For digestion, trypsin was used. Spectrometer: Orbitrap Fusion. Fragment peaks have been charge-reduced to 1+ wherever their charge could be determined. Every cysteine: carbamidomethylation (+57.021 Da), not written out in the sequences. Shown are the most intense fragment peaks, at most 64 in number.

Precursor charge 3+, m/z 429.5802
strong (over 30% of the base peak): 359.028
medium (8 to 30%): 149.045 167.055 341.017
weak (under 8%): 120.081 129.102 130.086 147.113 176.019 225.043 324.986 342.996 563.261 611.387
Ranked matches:
1. KLLANAIAACNK, probability 90%
PTMs: only the fixed ones
Theoretical neutral mass: 1285.7176 Da
Intensity explained: 5%
Observed mass: 1285.719 Da
Ion assignments: {"y1-H2O": 129.102, "y1": 147.113, "y5": 563.261, "b6": 611.387, "y1-NH3": 130.086}